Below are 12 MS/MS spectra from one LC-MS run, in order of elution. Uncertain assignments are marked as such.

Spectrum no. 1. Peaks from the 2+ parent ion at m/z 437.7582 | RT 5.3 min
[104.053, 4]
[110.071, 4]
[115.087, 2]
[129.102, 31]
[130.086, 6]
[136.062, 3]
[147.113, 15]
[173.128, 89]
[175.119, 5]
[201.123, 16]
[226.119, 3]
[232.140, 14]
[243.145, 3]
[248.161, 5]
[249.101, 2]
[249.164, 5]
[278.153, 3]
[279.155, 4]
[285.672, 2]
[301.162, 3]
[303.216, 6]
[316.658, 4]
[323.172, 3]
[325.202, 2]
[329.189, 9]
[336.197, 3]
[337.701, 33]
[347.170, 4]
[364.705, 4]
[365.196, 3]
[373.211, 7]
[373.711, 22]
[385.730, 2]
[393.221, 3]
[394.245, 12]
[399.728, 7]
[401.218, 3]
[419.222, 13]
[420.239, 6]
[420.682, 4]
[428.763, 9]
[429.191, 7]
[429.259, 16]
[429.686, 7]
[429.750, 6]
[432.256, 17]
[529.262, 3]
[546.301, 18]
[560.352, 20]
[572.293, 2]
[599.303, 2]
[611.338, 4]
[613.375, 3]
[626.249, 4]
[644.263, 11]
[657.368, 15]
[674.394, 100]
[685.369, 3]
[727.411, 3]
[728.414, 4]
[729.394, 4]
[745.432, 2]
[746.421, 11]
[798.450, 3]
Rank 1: SINKERK [95%]
Formula: C36H67N13O12
Marked peaks:
[104.053, 4] <n/a>
[110.071, 4] <n/a>
[115.087, 2] <n/a>
[129.102, 31] <y1-H2O>
[130.086, 6] <y1-NH3>
[136.062, 3] <n/a>
[147.113, 15] <y1>
[173.128, 89] <a2>
[175.119, 5] <n/a>
[201.123, 16] <b2>
[226.119, 3] <n/a>
[232.140, 14] <n/a>
[243.145, 3] <internal-NK>
[248.161, 5] <n/a>
[249.101, 2] <n/a>
[249.164, 5] <n/a>
[278.153, 3] <n/a>
[279.155, 4] <n/a>
[285.672, 2] <n/a>
[301.162, 3] <n/a>
[303.216, 6] <y2>
[316.658, 4] <n/a>
[323.172, 3] <n/a>
[325.202, 2] <n/a>
[329.189, 9] <y5-NH3^2>
[336.197, 3] <n/a>
[337.701, 33] <y5^2>
[347.170, 4] <n/a>
[364.705, 4] <b6^2>
[365.196, 3] <n/a>
[373.211, 7] <n/a>
[373.711, 22] <n/a>
[385.730, 2] <y6-NH3^2>
[393.221, 3] <n/a>
[394.245, 12] <y6^2>
[399.728, 7] <n/a>
[401.218, 3] <n/a>
[419.222, 13] <n/a>
[420.239, 6] <n/a>
[420.682, 4] <n/a>
[428.763, 9] <n/a>
[429.191, 7] <n/a>
[429.259, 16] <n/a>
[429.686, 7] <n/a>
[429.750, 6] <n/a>
[432.256, 17] <y3>
[529.262, 3] <n/a>
[546.301, 18] <n/a>
[560.352, 20] <y4>
[572.293, 2] <n/a>
[599.303, 2] <n/a>
[611.338, 4] <n/a>
[613.375, 3] <n/a>
[626.249, 4] <n/a>
[644.263, 11] <n/a>
[657.368, 15] <y5-NH3>
[674.394, 100] <y5>
[685.369, 3] <n/a>
[727.411, 3] <n/a>
[728.414, 4] <n/a>
[729.394, 4] <n/a>
[745.432, 2] <n/a>
[746.421, 11] <n/a>
[798.450, 3] <n/a>

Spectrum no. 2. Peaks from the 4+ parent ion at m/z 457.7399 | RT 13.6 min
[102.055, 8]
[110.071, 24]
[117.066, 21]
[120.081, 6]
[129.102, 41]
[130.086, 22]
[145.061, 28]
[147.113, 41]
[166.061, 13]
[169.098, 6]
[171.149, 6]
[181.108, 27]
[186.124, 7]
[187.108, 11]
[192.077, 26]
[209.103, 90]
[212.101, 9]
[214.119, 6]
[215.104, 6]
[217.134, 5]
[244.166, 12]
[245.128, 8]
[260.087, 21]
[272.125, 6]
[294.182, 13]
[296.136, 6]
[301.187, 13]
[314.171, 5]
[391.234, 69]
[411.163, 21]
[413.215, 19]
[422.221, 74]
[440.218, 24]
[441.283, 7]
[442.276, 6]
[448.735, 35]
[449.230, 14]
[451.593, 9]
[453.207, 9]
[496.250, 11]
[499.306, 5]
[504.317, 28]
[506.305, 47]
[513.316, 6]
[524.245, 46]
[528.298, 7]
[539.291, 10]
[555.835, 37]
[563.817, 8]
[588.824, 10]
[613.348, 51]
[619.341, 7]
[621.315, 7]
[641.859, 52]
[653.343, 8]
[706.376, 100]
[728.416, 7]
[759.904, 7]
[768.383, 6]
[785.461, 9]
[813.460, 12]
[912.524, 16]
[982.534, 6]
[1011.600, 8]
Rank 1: no confident match

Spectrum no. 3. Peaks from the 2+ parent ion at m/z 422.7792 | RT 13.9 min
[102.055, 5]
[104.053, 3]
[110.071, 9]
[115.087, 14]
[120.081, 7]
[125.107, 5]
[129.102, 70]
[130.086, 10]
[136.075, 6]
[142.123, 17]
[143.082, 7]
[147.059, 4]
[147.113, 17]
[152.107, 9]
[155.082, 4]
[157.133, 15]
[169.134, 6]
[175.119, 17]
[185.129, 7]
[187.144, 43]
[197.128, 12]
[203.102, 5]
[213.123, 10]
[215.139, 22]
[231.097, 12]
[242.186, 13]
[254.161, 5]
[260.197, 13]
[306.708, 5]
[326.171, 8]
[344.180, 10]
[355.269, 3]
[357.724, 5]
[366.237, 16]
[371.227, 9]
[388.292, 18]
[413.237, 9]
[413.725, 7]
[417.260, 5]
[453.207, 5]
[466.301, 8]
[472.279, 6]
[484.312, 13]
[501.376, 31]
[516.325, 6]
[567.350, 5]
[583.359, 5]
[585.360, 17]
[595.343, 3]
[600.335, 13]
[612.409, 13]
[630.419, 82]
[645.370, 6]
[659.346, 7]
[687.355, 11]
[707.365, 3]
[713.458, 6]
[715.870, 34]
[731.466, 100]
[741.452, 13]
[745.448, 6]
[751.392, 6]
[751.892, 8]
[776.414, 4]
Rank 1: LTEIKIK [95%]
Formula: C39H73N9O11
Marked peaks:
[102.055, 5] <immonium E>
[104.053, 3] <n/a>
[110.071, 9] <n/a>
[115.087, 14] <n/a>
[120.081, 7] <n/a>
[125.107, 5] <n/a>
[129.102, 70] <y1-H2O>
[130.086, 10] <y1-NH3>
[136.075, 6] <n/a>
[142.123, 17] <n/a>
[143.082, 7] <n/a>
[147.059, 4] <n/a>
[147.113, 17] <y1>
[152.107, 9] <n/a>
[155.082, 4] <n/a>
[157.133, 15] <n/a>
[169.134, 6] <n/a>
[175.119, 17] <n/a>
[185.129, 7] <n/a>
[187.144, 43] <a2>
[197.128, 12] <b2-H2O>
[203.102, 5] <internal-TE-CO>
[213.123, 10] <n/a>
[215.139, 22] <b2>
[231.097, 12] <internal-TE>
[242.186, 13] <y2-H2O>
[254.161, 5] <n/a>
[260.197, 13] <y2>
[306.708, 5] <y5-H2O^2>
[326.171, 8] <b3-H2O>
[344.180, 10] <b3>
[355.269, 3] <internal-IKI>
[357.724, 5] <y6-NH3^2>
[366.237, 16] <y6^2>
[371.227, 9] <internal-EIK>
[388.292, 18] <y3>
[413.237, 9] <n/a>
[413.725, 7] <n/a>
[417.260, 5] <n/a>
[453.207, 5] <n/a>
[466.301, 8] <n/a>
[472.279, 6] <internal-TEIK>
[484.312, 13] <internal-EIKI>
[501.376, 31] <y4>
[516.325, 6] <n/a>
[567.350, 5] <b5-H2O>
[583.359, 5] <n/a>
[585.360, 17] <b5>
[595.343, 3] <n/a>
[600.335, 13] <n/a>
[612.409, 13] <y5-H2O>
[630.419, 82] <y5>
[645.370, 6] <n/a>
[659.346, 7] <n/a>
[687.355, 11] <n/a>
[707.365, 3] <n/a>
[713.458, 6] <y6-H2O>
[715.870, 34] <n/a>
[731.466, 100] <y6>
[741.452, 13] <n/a>
[745.448, 6] <n/a>
[751.392, 6] <n/a>
[751.892, 8] <n/a>
[776.414, 4] <n/a>

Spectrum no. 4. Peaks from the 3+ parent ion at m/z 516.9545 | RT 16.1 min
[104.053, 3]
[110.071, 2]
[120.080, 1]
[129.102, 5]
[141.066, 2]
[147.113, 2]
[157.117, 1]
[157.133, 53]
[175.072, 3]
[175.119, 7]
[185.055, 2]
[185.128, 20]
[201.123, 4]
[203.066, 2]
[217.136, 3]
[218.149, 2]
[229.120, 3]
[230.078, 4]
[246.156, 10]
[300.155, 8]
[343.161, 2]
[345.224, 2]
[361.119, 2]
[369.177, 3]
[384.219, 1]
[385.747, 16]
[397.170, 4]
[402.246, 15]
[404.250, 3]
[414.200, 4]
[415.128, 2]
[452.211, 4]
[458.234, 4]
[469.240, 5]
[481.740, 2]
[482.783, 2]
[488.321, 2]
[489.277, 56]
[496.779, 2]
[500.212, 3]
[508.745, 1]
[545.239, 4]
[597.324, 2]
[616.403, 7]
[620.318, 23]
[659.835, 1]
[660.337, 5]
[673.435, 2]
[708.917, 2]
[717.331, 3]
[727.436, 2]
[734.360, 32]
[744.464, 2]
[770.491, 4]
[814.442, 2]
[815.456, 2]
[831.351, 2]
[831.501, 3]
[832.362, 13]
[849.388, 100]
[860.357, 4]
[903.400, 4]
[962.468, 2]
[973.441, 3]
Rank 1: none found

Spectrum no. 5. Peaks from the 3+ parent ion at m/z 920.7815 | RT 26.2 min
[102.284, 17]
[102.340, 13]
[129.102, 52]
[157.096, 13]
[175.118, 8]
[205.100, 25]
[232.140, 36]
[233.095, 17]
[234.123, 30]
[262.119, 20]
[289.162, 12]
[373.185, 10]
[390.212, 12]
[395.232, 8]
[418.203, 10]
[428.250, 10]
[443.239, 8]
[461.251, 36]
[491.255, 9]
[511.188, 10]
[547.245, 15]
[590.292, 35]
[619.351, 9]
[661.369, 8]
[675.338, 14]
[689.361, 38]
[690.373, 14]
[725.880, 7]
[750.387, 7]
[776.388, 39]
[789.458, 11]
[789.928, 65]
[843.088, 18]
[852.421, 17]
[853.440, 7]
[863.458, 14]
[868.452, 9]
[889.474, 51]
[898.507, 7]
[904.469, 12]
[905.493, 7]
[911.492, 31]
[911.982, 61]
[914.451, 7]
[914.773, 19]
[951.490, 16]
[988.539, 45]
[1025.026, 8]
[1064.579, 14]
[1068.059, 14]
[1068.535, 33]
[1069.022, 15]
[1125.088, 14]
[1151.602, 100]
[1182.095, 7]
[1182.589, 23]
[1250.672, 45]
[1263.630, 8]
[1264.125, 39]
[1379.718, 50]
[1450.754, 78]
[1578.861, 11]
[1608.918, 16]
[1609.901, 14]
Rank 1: none found
Some peaks fit a peptide that may have been co-isolated: NFKAEVYVLTKEEGGR (2+, m/z 920.48): 175.118 (y1), 232.140 (y2), 262.119 (b2), 289.162 (y3), 390.212 (b3), 418.203 (y4), 461.251 (b4), 547.245 (y5), 590.292 (b5), 675.338 (y6), 689.361 (b6), 776.388 (y7), 852.421 (b7), 889.474 (y8), 951.490 (b8), 988.539 (y9), 1064.579 (b9), 1151.602 (y10), 1250.672 (y11), 1379.718 (y12), 1450.754 (y13)

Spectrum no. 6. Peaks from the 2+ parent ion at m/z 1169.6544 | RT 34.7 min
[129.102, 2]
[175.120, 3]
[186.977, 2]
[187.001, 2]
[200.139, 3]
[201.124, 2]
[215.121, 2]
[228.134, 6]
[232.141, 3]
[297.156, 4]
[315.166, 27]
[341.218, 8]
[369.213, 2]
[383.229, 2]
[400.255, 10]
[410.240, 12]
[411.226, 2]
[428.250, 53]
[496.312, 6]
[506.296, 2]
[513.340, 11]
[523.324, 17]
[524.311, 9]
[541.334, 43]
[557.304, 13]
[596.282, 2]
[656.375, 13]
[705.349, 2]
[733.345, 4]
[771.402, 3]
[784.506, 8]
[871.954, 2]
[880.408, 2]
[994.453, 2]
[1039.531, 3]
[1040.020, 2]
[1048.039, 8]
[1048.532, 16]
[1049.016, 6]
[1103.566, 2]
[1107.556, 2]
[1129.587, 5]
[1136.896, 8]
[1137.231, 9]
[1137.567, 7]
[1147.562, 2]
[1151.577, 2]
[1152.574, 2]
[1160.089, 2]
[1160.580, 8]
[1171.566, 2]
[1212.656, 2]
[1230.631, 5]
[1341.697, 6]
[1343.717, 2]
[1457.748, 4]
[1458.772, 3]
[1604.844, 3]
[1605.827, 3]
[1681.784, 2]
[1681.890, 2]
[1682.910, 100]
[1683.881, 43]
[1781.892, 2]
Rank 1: no peptide assigned

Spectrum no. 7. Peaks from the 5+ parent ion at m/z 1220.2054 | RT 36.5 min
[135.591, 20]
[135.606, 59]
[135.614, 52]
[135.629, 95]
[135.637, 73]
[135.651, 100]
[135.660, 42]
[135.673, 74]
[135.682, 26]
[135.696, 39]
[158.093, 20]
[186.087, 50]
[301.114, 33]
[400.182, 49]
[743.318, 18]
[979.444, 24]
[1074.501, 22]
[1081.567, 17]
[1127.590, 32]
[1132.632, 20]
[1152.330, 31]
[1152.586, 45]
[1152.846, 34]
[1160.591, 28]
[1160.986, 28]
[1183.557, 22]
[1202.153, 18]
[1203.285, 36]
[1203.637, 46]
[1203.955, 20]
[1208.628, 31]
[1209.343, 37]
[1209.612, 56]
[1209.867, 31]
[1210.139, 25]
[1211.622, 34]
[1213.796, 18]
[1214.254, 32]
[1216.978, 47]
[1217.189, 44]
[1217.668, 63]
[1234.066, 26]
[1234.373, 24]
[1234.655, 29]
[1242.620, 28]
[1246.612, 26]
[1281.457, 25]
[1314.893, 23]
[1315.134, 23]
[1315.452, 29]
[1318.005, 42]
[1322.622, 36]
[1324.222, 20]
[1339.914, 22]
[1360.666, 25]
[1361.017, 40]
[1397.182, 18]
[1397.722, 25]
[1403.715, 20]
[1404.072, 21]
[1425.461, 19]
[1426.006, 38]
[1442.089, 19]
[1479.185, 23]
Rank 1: unassigned

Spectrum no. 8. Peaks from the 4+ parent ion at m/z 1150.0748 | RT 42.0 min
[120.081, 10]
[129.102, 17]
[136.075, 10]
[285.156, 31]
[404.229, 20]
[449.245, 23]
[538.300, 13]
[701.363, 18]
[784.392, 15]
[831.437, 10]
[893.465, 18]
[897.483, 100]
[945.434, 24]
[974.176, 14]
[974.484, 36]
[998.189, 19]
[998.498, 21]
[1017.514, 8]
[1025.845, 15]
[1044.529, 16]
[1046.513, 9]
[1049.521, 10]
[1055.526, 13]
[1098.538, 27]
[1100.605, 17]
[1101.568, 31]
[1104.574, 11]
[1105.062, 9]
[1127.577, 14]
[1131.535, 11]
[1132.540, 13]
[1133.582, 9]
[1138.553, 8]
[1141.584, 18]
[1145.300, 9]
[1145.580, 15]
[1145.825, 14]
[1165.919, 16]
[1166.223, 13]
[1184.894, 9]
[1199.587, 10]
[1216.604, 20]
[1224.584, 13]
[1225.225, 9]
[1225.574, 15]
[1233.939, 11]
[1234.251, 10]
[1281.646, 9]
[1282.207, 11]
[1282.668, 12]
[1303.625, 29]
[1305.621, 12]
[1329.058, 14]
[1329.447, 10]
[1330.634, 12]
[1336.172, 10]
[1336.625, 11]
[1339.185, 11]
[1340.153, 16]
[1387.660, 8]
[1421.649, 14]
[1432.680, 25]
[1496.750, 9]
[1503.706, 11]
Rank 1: unidentified

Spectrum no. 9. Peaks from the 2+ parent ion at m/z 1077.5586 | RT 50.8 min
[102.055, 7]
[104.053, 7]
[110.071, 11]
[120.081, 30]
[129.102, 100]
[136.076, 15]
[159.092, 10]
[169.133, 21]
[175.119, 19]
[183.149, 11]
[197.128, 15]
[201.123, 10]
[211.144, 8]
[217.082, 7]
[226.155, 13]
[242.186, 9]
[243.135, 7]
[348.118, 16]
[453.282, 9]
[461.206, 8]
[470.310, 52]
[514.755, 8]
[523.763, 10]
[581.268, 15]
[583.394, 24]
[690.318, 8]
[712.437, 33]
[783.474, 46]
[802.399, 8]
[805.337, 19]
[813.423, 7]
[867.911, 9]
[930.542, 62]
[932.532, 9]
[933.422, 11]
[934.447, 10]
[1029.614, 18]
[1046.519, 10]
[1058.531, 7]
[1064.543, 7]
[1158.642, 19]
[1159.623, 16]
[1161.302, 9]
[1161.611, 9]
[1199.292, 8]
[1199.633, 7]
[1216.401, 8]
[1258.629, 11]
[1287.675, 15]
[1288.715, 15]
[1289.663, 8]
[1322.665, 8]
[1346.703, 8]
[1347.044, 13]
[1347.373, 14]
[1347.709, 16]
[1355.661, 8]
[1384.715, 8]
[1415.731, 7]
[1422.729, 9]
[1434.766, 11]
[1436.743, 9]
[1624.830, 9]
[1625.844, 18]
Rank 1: none found

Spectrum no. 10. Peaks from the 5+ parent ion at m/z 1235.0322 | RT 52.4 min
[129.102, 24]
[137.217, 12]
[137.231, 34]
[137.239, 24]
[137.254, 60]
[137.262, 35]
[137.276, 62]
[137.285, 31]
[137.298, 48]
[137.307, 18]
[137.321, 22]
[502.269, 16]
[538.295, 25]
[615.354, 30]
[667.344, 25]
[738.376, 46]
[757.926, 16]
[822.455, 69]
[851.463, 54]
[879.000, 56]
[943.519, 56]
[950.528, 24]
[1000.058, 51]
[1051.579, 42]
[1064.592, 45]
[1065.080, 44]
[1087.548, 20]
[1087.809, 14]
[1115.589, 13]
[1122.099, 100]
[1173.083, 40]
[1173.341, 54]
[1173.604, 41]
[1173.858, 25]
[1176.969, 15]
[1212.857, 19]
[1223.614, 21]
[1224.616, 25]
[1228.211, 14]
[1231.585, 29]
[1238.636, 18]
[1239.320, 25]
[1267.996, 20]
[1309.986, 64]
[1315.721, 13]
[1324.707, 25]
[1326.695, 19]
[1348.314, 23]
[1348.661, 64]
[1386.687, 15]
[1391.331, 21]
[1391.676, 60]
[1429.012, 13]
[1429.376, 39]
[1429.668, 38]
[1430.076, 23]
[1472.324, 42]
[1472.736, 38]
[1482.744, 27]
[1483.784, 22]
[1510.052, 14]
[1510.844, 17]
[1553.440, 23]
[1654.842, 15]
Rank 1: not identified

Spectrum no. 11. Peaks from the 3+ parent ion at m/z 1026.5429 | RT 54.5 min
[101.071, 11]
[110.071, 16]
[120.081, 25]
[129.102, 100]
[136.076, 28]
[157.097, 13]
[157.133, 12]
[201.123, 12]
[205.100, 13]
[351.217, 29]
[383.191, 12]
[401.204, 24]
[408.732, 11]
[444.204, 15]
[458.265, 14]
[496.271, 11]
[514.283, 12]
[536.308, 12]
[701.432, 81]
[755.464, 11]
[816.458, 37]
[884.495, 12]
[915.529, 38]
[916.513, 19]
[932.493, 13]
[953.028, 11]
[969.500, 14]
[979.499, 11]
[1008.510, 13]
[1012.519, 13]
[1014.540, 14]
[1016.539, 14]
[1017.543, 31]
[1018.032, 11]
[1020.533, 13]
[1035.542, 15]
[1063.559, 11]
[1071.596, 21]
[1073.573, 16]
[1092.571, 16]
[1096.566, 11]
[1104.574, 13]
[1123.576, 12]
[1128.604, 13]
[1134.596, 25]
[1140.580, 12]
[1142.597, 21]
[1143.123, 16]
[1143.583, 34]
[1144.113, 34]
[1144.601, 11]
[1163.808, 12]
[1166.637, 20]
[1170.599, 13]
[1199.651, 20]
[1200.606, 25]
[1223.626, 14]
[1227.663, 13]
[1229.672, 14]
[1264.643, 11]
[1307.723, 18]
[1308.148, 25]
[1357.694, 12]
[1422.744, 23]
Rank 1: unidentified

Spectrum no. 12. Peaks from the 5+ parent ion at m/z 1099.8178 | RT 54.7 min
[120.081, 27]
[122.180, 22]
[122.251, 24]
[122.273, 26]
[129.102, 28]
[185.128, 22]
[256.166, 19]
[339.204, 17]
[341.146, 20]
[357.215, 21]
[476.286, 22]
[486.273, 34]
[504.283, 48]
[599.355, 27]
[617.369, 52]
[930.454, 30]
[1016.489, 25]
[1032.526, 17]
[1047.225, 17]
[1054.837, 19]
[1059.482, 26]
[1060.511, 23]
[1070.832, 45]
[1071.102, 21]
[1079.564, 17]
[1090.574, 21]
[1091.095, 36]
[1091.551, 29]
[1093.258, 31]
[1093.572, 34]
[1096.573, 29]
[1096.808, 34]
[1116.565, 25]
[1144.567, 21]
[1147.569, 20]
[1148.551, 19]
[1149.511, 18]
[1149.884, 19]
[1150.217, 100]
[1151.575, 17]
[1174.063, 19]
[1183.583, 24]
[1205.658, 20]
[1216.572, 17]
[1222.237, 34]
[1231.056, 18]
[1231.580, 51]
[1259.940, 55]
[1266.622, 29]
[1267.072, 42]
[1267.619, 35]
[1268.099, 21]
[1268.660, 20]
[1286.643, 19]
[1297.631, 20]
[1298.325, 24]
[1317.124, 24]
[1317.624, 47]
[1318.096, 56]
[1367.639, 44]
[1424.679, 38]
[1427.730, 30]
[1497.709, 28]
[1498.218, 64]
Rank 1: no confident match

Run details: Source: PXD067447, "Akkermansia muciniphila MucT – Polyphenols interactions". Sample origin: Akkermansia muciniphila ATCC BAA-835. Sample details: strain: MucT (ATCC BAA-835); material: cells; medium: basal medium; treatment: vehicle control; time: 21 h. Enzyme: trypsin. Setup: Orbitrap Exploris 480, HCD.